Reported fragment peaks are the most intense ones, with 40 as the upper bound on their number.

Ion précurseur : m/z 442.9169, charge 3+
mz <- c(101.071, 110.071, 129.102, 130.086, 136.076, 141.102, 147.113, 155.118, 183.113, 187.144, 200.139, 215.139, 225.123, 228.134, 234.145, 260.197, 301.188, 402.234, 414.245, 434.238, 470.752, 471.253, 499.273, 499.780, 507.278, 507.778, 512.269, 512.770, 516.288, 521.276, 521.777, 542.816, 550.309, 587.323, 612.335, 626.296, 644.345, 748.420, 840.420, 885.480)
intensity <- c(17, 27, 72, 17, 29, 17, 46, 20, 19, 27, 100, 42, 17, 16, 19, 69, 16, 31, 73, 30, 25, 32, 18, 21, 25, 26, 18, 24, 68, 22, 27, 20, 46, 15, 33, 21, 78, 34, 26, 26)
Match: NITIHTSKGDIK
Conf.: 0.99
Mods: none; Chemical formula: C57H99N17O19; Monoisotopic mass: 1325.7303 Da; Explained intensity: 40%; Cleavages seen: 6 of 11; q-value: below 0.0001; From protein: Peptidyl-prolyl cis-trans isomerase (Amuc_1026, B2UQW7); Taxon: Akkermansia muciniphila
Interpreted peaks:
110.07: Imm-H
129.10: y1-H2O+
130.09: y1-NH3+
147.11: y1+
200.14: a2+
228.13: b2+
260.20: y2+
301.19: a3+
434.24: y8-H2O++
499.78: y9++
550.31: y10++
748.42: y7+
885.48: y8+

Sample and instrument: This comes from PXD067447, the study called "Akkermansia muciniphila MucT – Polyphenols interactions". The sample derives from Akkermansia muciniphila ATCC BAA-835. Conditions of this sample: strain: MucT (ATCC BAA-835); material: cells; medium: basal medium; treatment: vehicle control; time: 21 h. Digestion: trypsin. MS2 spectra: HCD, acquired on Orbitrap Exploris 480.